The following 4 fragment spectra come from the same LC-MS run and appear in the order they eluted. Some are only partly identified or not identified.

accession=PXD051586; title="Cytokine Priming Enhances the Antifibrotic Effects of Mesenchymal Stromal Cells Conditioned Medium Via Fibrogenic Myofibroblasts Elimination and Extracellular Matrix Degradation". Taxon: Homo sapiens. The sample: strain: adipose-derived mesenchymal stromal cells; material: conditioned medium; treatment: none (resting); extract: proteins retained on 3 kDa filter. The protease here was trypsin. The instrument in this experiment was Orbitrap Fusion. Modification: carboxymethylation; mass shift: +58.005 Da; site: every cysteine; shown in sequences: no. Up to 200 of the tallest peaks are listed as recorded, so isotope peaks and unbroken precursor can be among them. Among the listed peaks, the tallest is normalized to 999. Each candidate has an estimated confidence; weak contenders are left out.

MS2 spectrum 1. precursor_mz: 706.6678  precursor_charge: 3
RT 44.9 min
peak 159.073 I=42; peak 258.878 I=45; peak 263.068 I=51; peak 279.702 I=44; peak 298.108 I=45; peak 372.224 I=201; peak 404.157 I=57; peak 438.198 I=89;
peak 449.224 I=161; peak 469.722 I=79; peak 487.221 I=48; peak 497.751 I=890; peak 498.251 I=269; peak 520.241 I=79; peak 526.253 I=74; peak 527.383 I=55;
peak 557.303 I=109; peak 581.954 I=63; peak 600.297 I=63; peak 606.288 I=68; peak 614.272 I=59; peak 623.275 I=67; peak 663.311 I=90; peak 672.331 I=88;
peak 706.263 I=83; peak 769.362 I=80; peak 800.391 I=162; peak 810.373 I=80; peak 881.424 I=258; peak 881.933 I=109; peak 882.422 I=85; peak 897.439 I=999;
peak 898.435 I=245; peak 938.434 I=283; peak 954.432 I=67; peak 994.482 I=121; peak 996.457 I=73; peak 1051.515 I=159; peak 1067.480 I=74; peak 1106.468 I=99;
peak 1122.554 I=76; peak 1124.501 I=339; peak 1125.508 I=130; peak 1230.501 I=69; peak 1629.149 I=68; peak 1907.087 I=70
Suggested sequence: GEP[+15.9949]GPP[+15.9949]GPAGFAGPPGADGQPGAK (0.30) or anything else (0.70)
Neutral mass: 2116.982 Da
Assigned peaks: 372.224 -> y4, 438.198 -> internal-P[+15.9949]GPP[+15.9949]G, 449.224 -> y10(2+), 497.751 -> y11(2+), 498.251 -> y11(2+) M+1, 557.303 -> y6, 672.331 -> y7, 800.391 -> y9, 881.424 -> y20(2+), 881.933 -> y20(2+) M+1, 897.439 -> y10, 898.435 -> y10 M+1, 1051.515 -> y12, 1067.480 -> b12, 1122.554 -> y13, 1124.501 -> b13, 1125.508 -> b13 M+1

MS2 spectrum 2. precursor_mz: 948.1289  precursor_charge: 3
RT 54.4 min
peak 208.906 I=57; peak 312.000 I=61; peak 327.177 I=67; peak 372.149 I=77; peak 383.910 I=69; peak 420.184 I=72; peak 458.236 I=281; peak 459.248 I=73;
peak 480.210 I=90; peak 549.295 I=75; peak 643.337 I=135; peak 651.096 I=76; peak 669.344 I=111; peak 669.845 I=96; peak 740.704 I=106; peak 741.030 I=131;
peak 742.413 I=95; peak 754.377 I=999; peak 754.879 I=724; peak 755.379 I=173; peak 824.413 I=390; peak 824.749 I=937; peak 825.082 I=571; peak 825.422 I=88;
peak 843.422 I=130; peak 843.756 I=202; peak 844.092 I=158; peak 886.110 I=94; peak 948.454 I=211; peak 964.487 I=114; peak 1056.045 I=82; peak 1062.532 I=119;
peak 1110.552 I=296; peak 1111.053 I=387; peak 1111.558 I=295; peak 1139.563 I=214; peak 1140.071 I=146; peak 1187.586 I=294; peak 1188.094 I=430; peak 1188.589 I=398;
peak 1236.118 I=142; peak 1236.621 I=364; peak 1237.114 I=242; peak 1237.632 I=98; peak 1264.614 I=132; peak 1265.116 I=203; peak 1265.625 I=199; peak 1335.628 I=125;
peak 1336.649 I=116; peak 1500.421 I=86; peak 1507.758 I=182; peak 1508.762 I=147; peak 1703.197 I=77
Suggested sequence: GEQGPPGPP[+15.9949]GFQGLP[+15.9949]GPSGPAGEVGKPGER (0.35) or anything else (0.65)
Neutral mass: 2841.365 Da
Assigned peaks: 372.149 -> b4, 458.236 -> y4, 669.344 -> y14(2+), 669.845 -> y14(2+) M+1, 742.413 -> y7, 754.377 -> y16(2+), 754.879 -> y16(2+) M+1, 755.379 -> y16(2+) M+2, 843.422 -> y27(3+), 843.756 -> y27(3+) M+1, 844.092 -> y27(3+) M+2, 886.110 -> y28(3+), 1110.552 -> y23(2+), 1111.053 -> y23(2+) M+1, 1111.558 -> y23(2+) M+2, 1187.586 -> y25(2+), 1188.094 -> y25(2+) M+1, 1188.589 -> y25(2+) M+2, 1236.118 -> y26(2+), 1236.621 -> y26(2+) M+1, 1237.114 -> y26(2+) M+2, 1264.614 -> y27(2+), 1265.116 -> y27(2+) M+1, 1265.625 -> y27(2+) M+2, 1335.628 -> b14, 1507.758 -> y16, 1508.762 -> y16 M+1

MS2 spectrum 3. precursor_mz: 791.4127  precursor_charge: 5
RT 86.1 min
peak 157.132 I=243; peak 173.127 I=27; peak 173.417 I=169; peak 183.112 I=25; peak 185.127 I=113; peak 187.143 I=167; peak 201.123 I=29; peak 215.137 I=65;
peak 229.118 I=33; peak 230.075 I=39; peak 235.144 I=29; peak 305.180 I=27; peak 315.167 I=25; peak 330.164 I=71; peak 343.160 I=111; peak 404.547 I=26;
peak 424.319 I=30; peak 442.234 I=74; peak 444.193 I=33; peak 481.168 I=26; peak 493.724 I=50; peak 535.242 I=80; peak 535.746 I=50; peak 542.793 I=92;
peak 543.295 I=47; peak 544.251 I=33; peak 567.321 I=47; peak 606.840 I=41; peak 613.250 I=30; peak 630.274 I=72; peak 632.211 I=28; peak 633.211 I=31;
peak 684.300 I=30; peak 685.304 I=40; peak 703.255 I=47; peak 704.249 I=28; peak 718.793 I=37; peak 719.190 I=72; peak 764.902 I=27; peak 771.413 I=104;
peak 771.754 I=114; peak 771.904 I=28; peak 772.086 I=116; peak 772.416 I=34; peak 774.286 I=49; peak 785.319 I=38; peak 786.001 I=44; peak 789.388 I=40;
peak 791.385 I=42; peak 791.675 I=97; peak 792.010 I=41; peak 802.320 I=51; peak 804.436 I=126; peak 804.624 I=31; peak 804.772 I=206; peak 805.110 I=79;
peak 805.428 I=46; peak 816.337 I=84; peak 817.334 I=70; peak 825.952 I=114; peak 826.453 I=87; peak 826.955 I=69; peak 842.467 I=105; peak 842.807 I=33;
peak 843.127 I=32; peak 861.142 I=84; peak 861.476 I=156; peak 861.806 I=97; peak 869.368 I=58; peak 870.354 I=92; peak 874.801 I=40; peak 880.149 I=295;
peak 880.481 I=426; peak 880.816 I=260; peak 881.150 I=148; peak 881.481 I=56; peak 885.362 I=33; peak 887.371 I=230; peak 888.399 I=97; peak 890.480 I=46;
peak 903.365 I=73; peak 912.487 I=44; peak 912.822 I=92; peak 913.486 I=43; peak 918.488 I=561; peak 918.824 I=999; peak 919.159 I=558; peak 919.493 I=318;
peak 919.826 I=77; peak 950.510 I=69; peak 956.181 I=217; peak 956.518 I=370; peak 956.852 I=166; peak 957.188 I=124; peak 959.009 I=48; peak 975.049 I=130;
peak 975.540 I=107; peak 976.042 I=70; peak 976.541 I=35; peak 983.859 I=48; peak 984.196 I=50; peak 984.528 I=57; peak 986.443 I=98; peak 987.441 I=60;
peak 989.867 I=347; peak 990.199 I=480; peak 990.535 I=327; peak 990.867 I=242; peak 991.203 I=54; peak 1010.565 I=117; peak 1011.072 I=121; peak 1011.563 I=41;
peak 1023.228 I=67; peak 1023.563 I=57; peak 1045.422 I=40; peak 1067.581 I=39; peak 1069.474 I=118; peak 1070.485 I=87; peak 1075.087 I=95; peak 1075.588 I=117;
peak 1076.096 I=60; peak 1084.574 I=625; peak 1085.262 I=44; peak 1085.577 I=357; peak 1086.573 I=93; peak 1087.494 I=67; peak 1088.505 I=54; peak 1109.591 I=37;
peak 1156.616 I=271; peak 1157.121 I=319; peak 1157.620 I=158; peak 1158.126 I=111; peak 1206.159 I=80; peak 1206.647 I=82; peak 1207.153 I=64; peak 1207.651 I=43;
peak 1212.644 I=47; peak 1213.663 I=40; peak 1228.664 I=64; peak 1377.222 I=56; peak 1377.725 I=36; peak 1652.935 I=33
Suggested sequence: AISN[+0.9840]NEADAVTLDGGLVYEAGLKPNNLKPVVAEFHGTK (0.65) or AISNN[+0.9840]EADAVTLDGGLVYEAGLKPNNLKPVVAEFHGTK (0.35)
Neutral mass: 3952.027 Da
Assigned peaks for the first candidate: 157.132 -> a2, 173.127 -> internal-IS-CO, 183.112 -> internal-IS-H2O, 185.127 -> b2, 187.143 -> internal-TL-CO, 201.123 -> internal-IS, 215.137 -> internal-TL, 229.118 -> internal-LD, 230.075 -> internal-N[+0.9840]N, 305.180 -> y3, 330.164 -> internal-TLD, 343.160 -> internal-LDGG, 442.234 -> y4, 542.793 -> y10(2+), 543.295 -> y10(2+) M+1, 567.321 -> internal-PNNLK, 606.840 -> y11(2+), 613.250 -> b6-NH3, 630.274 -> b6, 771.413 -> y21(3+), 771.754 -> y21(3+) M+1, 772.086 -> y21(3+) M+2, 772.416 -> y21(3+) M+3, 789.388 -> y7, 804.436 -> y22(3+), 804.772 -> y22(3+) M+1, 805.110 -> y22(3+) M+2, 816.337 -> b8, 817.334 -> b8 M+1, 825.952 -> y15(2+), 826.453 -> y15(2+) M+1, 826.955 -> y15(2+) M+2, 861.142 -> y24(3+), 861.476 -> y24(3+) M+1, 861.806 -> y24(3+) M+2, 869.368 -> b9-H2O, 870.354 -> b9-NH3, 880.149 -> y25(3+), 880.481 -> y25(3+) M+1, 880.816 -> y25(3+) M+2, 881.150 -> y25(3+) M+3, 887.371 -> b9, 918.488 -> y26(3+), 918.824 -> y26(3+) M+1, 919.159 -> y26(3+) M+2, 919.493 -> y26(3+) M+3, 956.181 -> y27(3+), 956.518 -> y27(3+) M+1, 956.852 -> y27(3+) M+2, 957.188 -> y27(3+) M+3, 975.049 -> y18(2+), 986.443 -> b10, 987.441 -> b10 M+1, 989.867 -> y28(3+), 990.199 -> y28(3+) M+1, 990.535 -> y28(3+) M+2, 990.867 -> y28(3+) M+3, 1010.565 -> y19(2+), 1011.072 -> y19(2+) M+1, 1069.474 -> b11-H2O, 1070.485 -> b11-H2O M+1, 1075.087 -> y20(2+), 1075.588 -> y20(2+) M+1, 1076.096 -> y20(2+) M+2, 1084.574 -> y10, 1085.577 -> y10 M+1, 1086.573 -> y10 M+2, 1087.494 -> b11, 1088.505 -> b11 M+1, 1156.616 -> y21(2+), 1157.121 -> y21(2+) M+1, 1157.620 -> y21(2+) M+2, 1158.126 -> y21(2+) M+3, 1206.159 -> y22(2+), 1377.222 -> y26(2+), 1377.725 -> y26(2+) M+1

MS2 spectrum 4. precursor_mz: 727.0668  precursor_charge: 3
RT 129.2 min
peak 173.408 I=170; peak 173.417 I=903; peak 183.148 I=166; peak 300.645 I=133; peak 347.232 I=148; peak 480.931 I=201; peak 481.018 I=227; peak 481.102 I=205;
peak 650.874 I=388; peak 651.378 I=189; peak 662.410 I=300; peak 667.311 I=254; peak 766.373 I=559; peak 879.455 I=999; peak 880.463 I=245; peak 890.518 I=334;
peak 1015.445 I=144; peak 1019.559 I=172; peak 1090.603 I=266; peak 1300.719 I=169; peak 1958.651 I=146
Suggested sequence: TAHLEDVLPLAEDITTILSK (0.90)
Monoisotopic mass: 2178.1784 Da
Neutral mass: 2178.179 Da
Order not shown by the fragments: T1-D6, P9-L10, D13-I14, T15-I17, L18-K20
Assigned peaks: 347.232 -> y3, 650.874 -> y12(2+), 651.378 -> y12(2+) M+1, 662.410 -> y6, 667.311 -> b6, 766.373 -> b7, 879.455 -> b8, 880.463 -> b8 M+1, 890.518 -> y8, 1019.559 -> y9, 1090.603 -> y10, 1300.719 -> y12